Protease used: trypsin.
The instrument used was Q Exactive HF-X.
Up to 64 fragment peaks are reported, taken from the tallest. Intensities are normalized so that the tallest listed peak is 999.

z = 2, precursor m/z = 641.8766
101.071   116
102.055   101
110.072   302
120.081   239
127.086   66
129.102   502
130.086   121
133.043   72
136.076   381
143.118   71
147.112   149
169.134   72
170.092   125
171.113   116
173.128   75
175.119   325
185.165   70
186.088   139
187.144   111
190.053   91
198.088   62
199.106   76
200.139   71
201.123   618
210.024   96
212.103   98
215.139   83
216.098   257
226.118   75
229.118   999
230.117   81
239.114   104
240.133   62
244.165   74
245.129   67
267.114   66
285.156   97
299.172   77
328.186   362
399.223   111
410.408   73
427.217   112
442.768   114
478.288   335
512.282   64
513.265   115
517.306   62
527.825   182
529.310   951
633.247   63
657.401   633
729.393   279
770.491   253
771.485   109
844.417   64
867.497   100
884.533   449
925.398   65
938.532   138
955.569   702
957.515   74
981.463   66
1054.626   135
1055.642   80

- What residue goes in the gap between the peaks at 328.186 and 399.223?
  Observed 71.037, residue mass 71.037, matched to alanine (A).

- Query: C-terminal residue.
  Arginine [R].

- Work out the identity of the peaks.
  y1 at 175.119 | y5 at 529.310 | y6 at 657.401 | y7 at 770.491 | y8 at 884.533 | y8 2+ at 442.768 | y9 at 955.569 | y9 2+ at 478.288 | y10 at 1054.626 | y10 2+ at 527.825 | b2 at 229.118 | b3 at 328.186 | b4 at 399.223 | b5 at 513.265 | b9 at 938.532 | y5-NH3 at 512.282 | y8-NH3 at 867.497 | a2 at 201.123 | internal VA-CO at 143.118 | internal VA at 171.113 | internal AN at 186.088 | internal VAN at 285.156 | internal ANI at 299.172

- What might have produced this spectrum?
  DLVANIKPSAVR (confidence 99%)

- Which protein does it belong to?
  Uncharacterized protein (DPMN_059409, A0A9D4C424, Dreissena polymorpha), residues 1379 to 1390 (other genes whose proteins hold it: 1).

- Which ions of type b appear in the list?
  b2, b3, b4, b5 and b9.

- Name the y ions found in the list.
  y1, y5, y6, y7, y8, y9 and y10.

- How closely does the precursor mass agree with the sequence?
  The m/z should be 641.8775 in theory, so the error is -1.4 ppm.